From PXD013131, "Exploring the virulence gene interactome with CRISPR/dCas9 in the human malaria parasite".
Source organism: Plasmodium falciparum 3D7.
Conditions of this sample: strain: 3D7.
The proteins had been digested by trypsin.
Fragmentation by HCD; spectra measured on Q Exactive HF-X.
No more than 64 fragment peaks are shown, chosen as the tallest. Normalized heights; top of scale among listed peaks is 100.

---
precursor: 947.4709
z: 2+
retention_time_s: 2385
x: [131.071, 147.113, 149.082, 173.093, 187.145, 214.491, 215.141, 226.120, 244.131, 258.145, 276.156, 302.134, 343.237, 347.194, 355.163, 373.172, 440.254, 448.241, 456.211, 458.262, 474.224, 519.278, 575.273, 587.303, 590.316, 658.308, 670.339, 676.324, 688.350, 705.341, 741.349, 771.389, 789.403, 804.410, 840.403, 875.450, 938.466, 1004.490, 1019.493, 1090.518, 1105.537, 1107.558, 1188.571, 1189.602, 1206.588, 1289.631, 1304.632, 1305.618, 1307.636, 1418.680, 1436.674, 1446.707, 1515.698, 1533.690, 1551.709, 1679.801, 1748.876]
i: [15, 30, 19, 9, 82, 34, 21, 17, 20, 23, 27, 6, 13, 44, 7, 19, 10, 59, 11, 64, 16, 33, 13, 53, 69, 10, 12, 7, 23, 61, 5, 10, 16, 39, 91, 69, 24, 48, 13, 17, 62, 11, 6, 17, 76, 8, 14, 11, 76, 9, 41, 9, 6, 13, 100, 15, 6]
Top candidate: unassigned
Neutral mass: 1892.927 Da